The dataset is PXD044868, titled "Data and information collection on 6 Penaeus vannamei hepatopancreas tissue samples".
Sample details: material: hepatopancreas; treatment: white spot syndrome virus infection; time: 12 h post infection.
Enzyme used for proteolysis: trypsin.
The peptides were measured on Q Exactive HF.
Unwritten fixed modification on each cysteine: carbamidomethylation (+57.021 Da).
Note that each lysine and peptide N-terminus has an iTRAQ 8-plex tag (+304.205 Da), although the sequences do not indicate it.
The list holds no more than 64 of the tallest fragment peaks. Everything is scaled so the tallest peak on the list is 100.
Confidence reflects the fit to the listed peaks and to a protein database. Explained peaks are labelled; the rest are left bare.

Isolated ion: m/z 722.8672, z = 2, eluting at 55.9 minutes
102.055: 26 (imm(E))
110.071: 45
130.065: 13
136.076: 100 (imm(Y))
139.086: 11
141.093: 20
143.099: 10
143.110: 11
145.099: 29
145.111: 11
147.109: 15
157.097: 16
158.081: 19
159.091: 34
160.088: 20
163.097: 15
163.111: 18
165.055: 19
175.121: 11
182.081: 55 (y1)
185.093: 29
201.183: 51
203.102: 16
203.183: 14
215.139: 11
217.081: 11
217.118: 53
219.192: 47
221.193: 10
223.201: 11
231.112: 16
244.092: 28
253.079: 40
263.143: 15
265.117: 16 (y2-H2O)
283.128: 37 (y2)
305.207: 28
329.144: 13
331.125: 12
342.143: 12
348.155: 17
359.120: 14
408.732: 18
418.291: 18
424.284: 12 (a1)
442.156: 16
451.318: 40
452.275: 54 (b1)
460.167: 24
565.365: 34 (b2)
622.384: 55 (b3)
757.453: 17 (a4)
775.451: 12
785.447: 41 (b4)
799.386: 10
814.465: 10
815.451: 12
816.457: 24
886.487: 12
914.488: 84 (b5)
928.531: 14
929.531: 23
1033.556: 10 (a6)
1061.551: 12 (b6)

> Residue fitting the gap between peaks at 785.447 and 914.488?
The gap comes to 129.041. The residue that fits is glutamate (E), residue mass 129.043.

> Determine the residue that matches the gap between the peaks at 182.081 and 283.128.
The separation is 101.047, consistent with threonine (T) at residue mass 101.048.

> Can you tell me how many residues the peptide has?
The peptide has 9 residues.

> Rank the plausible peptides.
  FLGYEFTTY, 0.99

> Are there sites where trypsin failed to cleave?
No, none.

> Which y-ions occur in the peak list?
y1 and y2.

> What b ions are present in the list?
b1, b2, b3, b4, b5 and b6.